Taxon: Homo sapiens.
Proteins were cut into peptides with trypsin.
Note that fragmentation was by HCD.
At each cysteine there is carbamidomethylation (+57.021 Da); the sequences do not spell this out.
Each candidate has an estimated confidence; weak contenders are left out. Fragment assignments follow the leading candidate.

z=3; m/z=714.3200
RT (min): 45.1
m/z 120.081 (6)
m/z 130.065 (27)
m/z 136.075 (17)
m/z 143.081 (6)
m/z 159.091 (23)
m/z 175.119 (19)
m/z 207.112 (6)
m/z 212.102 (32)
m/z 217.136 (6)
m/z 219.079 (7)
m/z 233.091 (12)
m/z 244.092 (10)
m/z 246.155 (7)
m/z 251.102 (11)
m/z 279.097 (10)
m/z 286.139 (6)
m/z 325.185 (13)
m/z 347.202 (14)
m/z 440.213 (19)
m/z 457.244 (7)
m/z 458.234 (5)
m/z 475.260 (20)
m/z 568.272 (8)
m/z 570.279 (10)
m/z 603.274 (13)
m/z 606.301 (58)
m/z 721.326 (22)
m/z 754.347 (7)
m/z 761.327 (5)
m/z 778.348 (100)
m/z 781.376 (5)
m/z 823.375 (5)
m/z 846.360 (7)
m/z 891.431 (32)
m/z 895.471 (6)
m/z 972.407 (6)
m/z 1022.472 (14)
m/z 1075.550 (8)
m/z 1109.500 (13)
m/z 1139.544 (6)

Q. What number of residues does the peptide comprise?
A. It has 18 residues.

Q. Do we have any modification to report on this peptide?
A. No.

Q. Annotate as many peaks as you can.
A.
Y immonium: 136.075
W immonium: 159.091
y1: 175.119
internal PN: 212.102
internal SM: 219.079
internal DQ: 244.092
y2: 246.155
a2: 251.102
b2: 279.097
internal LGD: 286.139
internal PNI: 325.185
y3: 347.202
internal DPNI: 440.213
y4-NH3: 458.234
y4: 475.260
internal PNIDQ: 568.272
b5: 603.274
y5: 606.301
y6: 721.326
internal PNIDQW: 754.347
y7-NH3: 761.327
y7: 778.348
b7: 846.360
y8: 891.431
y9: 1022.472
y10: 1109.500

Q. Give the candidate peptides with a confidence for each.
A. YDPNIDQWSMLGDMQTAR 99%

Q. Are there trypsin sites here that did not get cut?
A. No, none.

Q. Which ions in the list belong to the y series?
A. y1, y2, y3, y4, y5, y6, y7, y8, y9 and y10.

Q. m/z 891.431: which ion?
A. mz=891.431; ion=y8; description=the last 8 residues (LGDMQTAR), charge 1+

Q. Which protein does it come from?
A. Kelch-like protein 12 (KLHL12, Q53G59), residues 399 to 416.